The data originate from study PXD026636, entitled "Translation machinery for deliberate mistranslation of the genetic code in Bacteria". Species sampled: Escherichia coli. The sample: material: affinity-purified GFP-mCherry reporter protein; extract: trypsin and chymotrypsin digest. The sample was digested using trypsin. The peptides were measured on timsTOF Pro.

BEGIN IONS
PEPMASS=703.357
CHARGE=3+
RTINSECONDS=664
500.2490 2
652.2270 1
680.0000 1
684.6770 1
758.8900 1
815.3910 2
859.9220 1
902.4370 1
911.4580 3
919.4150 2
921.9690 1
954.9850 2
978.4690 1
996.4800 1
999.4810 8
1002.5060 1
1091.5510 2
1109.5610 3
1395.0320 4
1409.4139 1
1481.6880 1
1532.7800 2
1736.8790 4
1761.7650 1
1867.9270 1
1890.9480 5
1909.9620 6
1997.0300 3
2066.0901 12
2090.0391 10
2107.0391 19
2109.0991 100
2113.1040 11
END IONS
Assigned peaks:
mz,ion
902.4370,y8
999.4810,y9 +P
500.2490,y9++
1532.7800,y14
1736.8790,y16 +GF
954.9850,y18++ +AT
996.4800,b10
1109.5610,b11 +L
859.9220,y16-H2O++
1890.9480,y18-H2O
978.4690,b10-H2O
1091.5510,b11-H2O
Interpretation: AQATGFYGSLLPSPDVHGYK, 90%
Modified residues: none | Formula: C97H142N24O29 | Theoretical neutral mass: 2107.0375 Da | Bonds covered: 6 of 19 | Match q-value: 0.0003 | Precursor neutral mass: 2107.049 Da | Order taken from the database: A1-Q2, A3-T4, G5-F6, Y7-L10, S13-K20